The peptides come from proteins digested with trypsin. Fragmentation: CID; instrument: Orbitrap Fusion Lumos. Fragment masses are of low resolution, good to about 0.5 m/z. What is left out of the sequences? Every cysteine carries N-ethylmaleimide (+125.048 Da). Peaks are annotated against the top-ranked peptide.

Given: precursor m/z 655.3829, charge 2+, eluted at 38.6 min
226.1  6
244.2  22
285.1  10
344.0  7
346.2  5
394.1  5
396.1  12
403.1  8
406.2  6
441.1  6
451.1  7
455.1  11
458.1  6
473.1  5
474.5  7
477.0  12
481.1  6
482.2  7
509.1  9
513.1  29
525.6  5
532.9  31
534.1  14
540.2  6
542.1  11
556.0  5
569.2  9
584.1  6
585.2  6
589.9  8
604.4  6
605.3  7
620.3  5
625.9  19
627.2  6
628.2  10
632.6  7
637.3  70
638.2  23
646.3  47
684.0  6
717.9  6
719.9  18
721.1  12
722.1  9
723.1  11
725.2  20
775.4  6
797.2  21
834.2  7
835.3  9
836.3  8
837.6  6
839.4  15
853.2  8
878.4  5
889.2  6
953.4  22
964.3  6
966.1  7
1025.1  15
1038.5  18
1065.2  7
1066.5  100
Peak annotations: 244.2: y(2), 585.2: y(5), 797.2: y(7), 285.1: b(2), 513.1: b(4), 725.2: b(6), 839.4: b(7), 953.4: b(8), 1066.5: b(9), 226.1: y(2)-18, 1038.5: a(9), 646.3: parent-18^2
Putative IDs:
- RQLDIVNNLPK (99%)
Modified residues: none
Elemental formula: C57H100N18O17
Neutral mass: 1308.751 Da
Residues the ladder does not order: R1-Q2, L3-D4, I5-V6, P10-K11